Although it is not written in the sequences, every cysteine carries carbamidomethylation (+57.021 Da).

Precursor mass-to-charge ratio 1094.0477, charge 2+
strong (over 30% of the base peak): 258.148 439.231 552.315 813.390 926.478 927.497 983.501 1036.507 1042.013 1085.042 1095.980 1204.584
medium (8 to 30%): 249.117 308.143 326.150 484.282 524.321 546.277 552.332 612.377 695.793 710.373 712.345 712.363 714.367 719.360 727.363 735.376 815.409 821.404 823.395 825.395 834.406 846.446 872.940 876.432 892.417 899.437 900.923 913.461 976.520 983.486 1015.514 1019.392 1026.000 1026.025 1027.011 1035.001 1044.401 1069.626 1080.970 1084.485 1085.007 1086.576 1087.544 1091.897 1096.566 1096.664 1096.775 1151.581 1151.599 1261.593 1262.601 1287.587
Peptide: HTSIICTLGPASQSVDMLTK[Formyl]
Chance of being right: 85%
Runners-up: none found
Modified residues: formylation on K20
Elemental formula: C92H155N25O32S2
Calculated mass: 2186.0711 Da
Share of listed intensity explained: 43%
Observed mass: 2186.081 Da
Fragment assignments: y2-H2O+ 258.148, b3+ 326.150, b4+ 439.231, a5+ 524.321, b5+ 552.315, b6+ 712.345, b14++ 727.363, b7+ 813.390, y7+ 821.404, b16-H2O++ 825.395, b16++ 834.406, b8+ 926.478, b9+ 983.501, y9+ 1036.507, precursor-H2O++ 1085.042, b11+ 1151.581, y11+ 1204.584, y12+ 1261.593, y12+ M+1 1262.601

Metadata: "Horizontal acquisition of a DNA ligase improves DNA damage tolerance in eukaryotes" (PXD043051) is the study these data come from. The biological material was derived from Adineta vaga. The sample: material: whole animal soluble protein extract. The digesting enzyme was trypsin. Source instrument: timsTOF Pro.